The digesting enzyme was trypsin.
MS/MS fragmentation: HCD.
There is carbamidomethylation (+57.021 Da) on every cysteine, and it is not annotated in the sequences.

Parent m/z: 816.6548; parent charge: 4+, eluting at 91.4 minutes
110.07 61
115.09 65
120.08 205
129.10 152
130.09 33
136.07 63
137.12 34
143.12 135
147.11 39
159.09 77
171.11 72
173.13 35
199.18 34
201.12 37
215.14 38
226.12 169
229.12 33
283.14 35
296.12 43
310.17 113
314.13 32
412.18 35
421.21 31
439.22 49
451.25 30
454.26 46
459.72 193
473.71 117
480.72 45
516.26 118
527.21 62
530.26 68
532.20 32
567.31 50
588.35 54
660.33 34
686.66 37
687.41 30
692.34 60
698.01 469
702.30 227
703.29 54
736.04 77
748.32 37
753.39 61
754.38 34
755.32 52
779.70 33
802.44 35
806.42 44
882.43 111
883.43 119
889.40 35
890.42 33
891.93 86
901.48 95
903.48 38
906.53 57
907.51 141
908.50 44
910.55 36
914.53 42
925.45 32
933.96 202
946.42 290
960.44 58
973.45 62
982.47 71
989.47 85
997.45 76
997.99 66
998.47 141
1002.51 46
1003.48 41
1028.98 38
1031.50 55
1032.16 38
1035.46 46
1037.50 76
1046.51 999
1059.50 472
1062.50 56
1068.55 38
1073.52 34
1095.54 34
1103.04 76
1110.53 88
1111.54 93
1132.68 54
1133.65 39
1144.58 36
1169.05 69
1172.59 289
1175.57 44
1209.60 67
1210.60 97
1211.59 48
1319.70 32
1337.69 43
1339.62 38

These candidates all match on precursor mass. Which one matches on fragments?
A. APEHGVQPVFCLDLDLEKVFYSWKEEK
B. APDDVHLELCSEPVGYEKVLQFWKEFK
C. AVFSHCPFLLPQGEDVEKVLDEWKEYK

Choose C, AVFSHCPFLLPQGEDVEKVLDEWKEYK. Matches among the b and y ions: 1 for A, 1 for B and 22 for C.

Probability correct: 99%
Fragment annotation: 110.07 (imm. H), 120.08 (imm. F), 129.10 (y1-H2O), 130.09 (y1-NH3), 136.07 (imm. Y), 143.12 (a2), 147.11 (y1), 159.09 (imm. W), 171.11 (b2), 201.12 (VE-CO internal), 226.12 (PQ internal), 229.12 (VE internal), 283.14 (PQG internal), 310.17 (y2), 412.18 (PQGE internal), 421.21 (y3-H2O), 439.22 (y3), 473.71 (b8++), 527.21 (PQGED internal), 530.26 (b9++), 532.20 (FSHC internal), 567.31 (y4), 698.01 (y17+++), 702.30 (b6), 753.39 (y5), 882.43 (y6), 883.43 (y6 isotope), 890.42 (b16-H2O++), 925.45 (y15-NH3++), 933.96 (y15++), 946.42 (b8), 989.47 (y16-NH3++), 997.45 (y7), 997.99 (y16++), 1037.50 (y17-H2O++), 1046.51 (y17++), 1059.50 (b9), 1103.04 (y18++), 1110.53 (y8), 1111.54 (y8 isotope), 1172.59 (b10), 1209.60 (y9), 1210.60 (y9 isotope), 1319.70 (y10-H2O), 1337.69 (y10)